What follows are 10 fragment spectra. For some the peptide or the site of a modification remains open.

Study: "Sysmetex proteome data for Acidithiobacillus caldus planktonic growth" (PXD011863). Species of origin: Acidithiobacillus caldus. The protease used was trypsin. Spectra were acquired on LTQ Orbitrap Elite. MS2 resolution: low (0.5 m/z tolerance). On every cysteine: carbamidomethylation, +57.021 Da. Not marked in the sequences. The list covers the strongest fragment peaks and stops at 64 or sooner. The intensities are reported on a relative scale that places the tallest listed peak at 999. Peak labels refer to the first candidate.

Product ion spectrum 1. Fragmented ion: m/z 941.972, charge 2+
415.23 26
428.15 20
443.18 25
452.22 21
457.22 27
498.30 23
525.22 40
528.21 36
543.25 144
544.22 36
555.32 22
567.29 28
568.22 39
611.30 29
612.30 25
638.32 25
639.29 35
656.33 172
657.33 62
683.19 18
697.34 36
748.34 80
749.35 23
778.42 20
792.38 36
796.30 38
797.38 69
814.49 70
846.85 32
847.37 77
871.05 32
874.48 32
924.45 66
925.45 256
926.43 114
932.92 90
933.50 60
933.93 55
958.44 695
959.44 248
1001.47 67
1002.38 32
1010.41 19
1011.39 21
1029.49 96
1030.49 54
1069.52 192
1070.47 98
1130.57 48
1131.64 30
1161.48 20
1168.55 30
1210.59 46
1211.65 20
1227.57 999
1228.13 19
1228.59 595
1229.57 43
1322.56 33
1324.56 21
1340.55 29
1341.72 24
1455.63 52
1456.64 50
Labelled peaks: 748.34: y7; 958.44: y9 +PL; 1029.49: y10 +A; 1130.57: y11 +T; 1227.57: y12 +P; 1455.63: y14 +DL; 792.38: y15++ +Q; 428.15: b4; 543.25: b5 +D; 656.33: b6 +L; 925.45: b9 +PTA; 1210.59: y12-NH3; 525.22: b5-H2O; 638.32: b6-H2O; 639.29: b6-NH3; 932.92: precursor-H2O++; 544.22: b5 isotope; 657.33: b6 isotope; 749.35: y7 isotope; 926.43: b9 isotope; 959.44: y9 isotope; 1030.49: y10 isotope; 1131.64: y11 isotope; 1211.65: y12-NH3 isotope; 1456.64: y14 isotope
Ranking:
* IDAQDLPTAPLGNSDDLK (confidence 90%)
Theoretical neutral mass: 1881.9320 Da
Measured neutral mass: 1881.929 Da

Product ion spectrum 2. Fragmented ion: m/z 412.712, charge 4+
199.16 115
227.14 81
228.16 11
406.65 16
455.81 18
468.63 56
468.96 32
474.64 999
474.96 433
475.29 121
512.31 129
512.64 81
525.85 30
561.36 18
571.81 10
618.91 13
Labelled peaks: 474.64: y13+++; 512.31: y14+++ +L; 227.14: b2 +LL; 468.63: y13-H2O+++; 199.16: a2
Ranking:
* LLGEMGHPVSHSEVR (confidence 60%)
Measured neutral mass: 1646.819 Da

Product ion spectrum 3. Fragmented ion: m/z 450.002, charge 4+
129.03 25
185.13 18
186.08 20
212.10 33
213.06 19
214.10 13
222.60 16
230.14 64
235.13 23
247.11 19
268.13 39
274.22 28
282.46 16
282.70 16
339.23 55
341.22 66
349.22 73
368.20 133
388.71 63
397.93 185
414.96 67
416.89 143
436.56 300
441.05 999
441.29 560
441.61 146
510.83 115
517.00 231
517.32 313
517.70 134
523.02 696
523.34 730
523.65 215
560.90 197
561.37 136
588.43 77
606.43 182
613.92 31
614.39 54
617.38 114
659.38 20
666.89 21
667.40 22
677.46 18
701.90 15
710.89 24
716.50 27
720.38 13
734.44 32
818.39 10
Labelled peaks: 606.43: y6; 339.23: y7++ +A; 734.44: y8 +G; 561.37: b5; 416.89: b8++ +AVT; 560.90: b12++; 397.93: b13+++ +A; 129.03: y1-H2O; 588.43: y6-H2O; 716.50: y8-H2O; 614.39: b6-H2O; 436.56: b9-H2O++; 523.34: b11-H2O++; 368.20: y8++ or b12-H2O+++
Ranking:
* KHPVVAVTGSSGAGTTTVK (confidence 90%)
Theoretical neutral mass: 1795.9792 Da
Protein match: Phosphoribulokinase (BAE27_08340, A0A1E7YM60)
Residues: 4-22
Measured neutral mass: 1795.979 Da

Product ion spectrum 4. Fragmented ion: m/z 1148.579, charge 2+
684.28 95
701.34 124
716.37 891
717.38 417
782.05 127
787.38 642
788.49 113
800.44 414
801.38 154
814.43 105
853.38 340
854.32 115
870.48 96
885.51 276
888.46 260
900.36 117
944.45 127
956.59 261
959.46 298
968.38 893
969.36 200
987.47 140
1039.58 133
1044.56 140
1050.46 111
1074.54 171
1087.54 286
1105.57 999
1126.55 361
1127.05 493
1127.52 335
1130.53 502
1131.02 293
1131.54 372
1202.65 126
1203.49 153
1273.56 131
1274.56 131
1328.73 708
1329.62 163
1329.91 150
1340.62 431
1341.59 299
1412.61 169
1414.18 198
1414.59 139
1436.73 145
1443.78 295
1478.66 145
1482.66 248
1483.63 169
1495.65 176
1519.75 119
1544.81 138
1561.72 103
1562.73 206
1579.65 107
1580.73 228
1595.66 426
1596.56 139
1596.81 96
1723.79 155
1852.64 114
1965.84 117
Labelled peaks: 701.34: y6; 814.43: y7 +L; 885.51: y8 +A; 956.59: y9 +A; 1126.55: y11 +GL; 1328.73: y13 +TT; 1443.78: y14 +D; 853.38: b7; 968.38: b8 +D; 1340.62: b12; 1482.66: b14 +AA; 1595.66: b15 +L; 1723.79: b16 +Q; 684.28: y6-NH3; 854.32: b7 isotope; 969.36: b8 isotope; 1329.62: y13 isotope; 1341.59: b12 isotope; 1483.63: b14 isotope; 1596.56: b15 isotope
Ranking:
* AAFYREDDTTGLAALQQLQGK (confidence 90%)
Theoretical neutral mass: 2295.1495 Da
Protein match: Bifunctional purine biosynthesis protein PurH (purH, A0A1E7YPZ7)
Residues: 229-249
Measured neutral mass: 2295.143 Da

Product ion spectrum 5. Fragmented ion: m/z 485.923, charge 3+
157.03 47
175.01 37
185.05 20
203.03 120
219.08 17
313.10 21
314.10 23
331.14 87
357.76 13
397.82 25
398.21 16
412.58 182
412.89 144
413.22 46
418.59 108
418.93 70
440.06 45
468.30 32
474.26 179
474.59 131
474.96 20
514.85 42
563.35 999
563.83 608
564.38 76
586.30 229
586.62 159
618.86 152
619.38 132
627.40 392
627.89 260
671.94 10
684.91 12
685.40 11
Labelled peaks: 514.85: y10++; 563.35: y11++ +P; 627.40: y12++ +Q; 418.59: y12+++; 203.03: b2 +SD; 331.14: b3 +Q; 313.10: b3-H2O; 314.10: b3-NH3; 175.01: a2
Ranking:
* SDQPNAEVAGAIRK (confidence 90%)
Theoretical neutral mass: 1454.7478 Da
Protein match: Phosphate-binding protein PstS (BAE27_10160, A0A1E7YL86)
Residues: 308-321
Measured neutral mass: 1454.747 Da

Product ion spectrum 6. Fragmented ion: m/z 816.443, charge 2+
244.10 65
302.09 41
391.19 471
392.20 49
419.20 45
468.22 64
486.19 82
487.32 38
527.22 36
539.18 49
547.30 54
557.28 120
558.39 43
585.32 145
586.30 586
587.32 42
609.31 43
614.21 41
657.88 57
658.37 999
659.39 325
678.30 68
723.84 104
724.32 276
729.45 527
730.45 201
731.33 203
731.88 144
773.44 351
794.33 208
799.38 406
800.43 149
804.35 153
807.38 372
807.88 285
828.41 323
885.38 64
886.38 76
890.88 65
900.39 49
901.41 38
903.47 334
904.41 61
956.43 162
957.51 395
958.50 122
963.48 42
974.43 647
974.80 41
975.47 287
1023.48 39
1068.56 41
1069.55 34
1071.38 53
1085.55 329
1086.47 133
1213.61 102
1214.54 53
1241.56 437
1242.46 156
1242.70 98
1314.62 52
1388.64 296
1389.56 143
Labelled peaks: 244.10: y2 +PK; 391.19: y3 +F; 658.37: y6 +PAV; 729.45: y7 +A; 828.41: y8 +V; 957.51: y9 +E; 1085.55: y10 +Q; 1213.61: y11 +Q; 1314.62: y12 +T; 657.88: y12++; 731.33: y13++ +F; 419.20: b4; 547.30: b5 +Q; 804.35: b7 +QE; 903.47: b8 +V; 974.43: b9 +A; 1071.38: b10 +P; 1241.56: b12 +AV; 1388.64: b13 +F; 1068.56: y10-NH3; 885.38: b8-H2O; 886.38: b8-NH3; 956.43: b9-H2O; 807.38: precursor-H2O++; 392.20: y3 isotope; 659.39: y6 isotope; 730.45: y7 isotope; 904.41: b8 isotope; 958.50: y9 isotope; 1069.55: y10-NH3 isotope; 1086.47: y10 isotope; 1214.54: y11 isotope; 1242.46: b12 isotope; 1389.56: b13 isotope
Ranking:
* AVFTQQEVAPAVFPK (confidence 99%)
Theoretical neutral mass: 1630.8719 Da
Protein match: Aspartate-semialdehyde dehydrogenase (asd, A0A1E7YRC7)
Residues: 179-193
Measured neutral mass: 1630.871 Da

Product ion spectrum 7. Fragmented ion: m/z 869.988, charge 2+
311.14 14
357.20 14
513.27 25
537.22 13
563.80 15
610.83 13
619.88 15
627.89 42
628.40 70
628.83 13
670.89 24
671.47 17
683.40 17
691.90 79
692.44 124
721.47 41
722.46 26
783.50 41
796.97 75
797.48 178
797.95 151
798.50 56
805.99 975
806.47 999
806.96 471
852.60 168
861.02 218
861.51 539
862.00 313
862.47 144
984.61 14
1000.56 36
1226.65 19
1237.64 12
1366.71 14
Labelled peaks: 357.20: y3 +PIK; 513.27: y4 +R; 627.89: y11++; 692.44: y12++ +E; 805.99: y14++ +VQ; 1226.65: b11; 691.90: b12++ +R; 852.60: y7-H2O or b8-NH3; 861.02: precursor-H2O++
Ranking:
* KVQEAQANNSRRPIK (confidence 99%)
Theoretical neutral mass: 1737.9598 Da
Protein match: Small ribosomal subunit protein uS19 (rpsS, A0A1E7YTS2)
Residues: 18-32
Measured neutral mass: 1737.961 Da

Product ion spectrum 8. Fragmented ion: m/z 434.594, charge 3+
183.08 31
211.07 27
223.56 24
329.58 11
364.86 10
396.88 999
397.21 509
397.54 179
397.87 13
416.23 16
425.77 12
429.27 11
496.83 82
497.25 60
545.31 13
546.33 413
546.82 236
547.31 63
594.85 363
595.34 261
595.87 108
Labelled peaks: 496.83: y8++; 546.33: y9++ +V; 594.85: y10++ +P; 396.88: y10+++; 211.07: b2 +LP; 183.08: a2
Ranking:
* LPVQTVFVSRR (confidence 90%)
Theoretical neutral mass: 1300.7616 Da
Protein match: Large ribosomal subunit protein uL16 (rplP, A0A1E7YQN8)
Residues: 125-135
Measured neutral mass: 1300.760 Da

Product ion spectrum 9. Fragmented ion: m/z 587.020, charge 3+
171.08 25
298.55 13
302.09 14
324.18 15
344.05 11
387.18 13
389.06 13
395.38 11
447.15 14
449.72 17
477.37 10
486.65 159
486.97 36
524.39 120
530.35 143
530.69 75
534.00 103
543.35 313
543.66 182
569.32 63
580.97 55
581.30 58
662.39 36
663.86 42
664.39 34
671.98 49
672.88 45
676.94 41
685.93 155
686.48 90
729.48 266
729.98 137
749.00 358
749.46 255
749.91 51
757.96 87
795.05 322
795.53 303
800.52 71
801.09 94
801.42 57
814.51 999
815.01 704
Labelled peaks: 534.00: y10++; 569.32: y11++ +A; 795.05: y15++; 171.08: b2 +AV; 685.93: b13++; 729.48: b14++ +S; 757.96: b15++ +G; 814.51: b16++ +I; 676.94: b13-H2O++; 749.00: b15-H2O++; 581.30: precursor-H2O+++
Ranking:
* AVPLLQAQLVHSISGII (confidence 90%)
Theoretical neutral mass: 1758.0404 Da
Protein match: Conjugal transfer protein TraT (BAE27_11860, A0A1E7YWM8)
Residues: 232-248
Measured neutral mass: 1758.038 Da

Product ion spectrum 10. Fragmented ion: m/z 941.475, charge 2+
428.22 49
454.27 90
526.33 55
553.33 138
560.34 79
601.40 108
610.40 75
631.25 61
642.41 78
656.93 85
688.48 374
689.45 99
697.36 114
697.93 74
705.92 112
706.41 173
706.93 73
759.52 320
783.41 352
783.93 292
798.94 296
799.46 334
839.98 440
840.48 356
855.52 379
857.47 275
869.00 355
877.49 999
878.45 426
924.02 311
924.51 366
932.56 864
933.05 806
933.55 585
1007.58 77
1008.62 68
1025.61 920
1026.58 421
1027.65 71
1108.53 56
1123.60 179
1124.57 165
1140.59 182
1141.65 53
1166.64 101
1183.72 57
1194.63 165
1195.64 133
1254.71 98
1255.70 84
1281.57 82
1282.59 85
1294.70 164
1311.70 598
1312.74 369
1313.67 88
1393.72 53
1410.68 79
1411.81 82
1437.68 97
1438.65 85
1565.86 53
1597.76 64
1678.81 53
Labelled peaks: 601.40: y5; 688.48: y6 +S; 759.52: y7 +A; 1025.61: y9 +EH; 1140.59: y10 +D; 1254.71: y11 +N; 1311.70: y12 +G; 1410.68: y13 +V; 705.92: y13++; 798.94: y15++ +GE; 855.52: y16++ +I; 857.47: b9; 1123.60: b11 +EH; 1194.63: b12 +A; 1281.57: b13 +S; 1437.68: b14 +R; 1565.86: b15 +Q; 783.41: b15++; 1678.81: b16 +L; 839.98: b16++; 428.22: y4-NH3; 1007.58: y9-H2O; 1294.70: y12-NH3; 1393.72: y13-NH3; 454.27: b5-H2O; 553.33: b6-H2O; 610.40: b7-H2O; 1166.64: a12; 932.56: precursor-H2O++; 689.45: y6 isotope; 1026.58: y9 isotope; 1141.65: y10 isotope; 1195.64: b12 isotope; 1255.70: y11 isotope; 1312.74: y12 isotope; 1411.81: y13 isotope; 1438.65: b14 isotope
Ranking:
* ATIGEVGNDEHASRQLGK (confidence 99%)
Theoretical neutral mass: 1880.9341 Da
Protein match: Large ribosomal subunit protein uL2 (rplB, A0A1E7YR22)
Residues: 190-207
Measured neutral mass: 1880.935 Da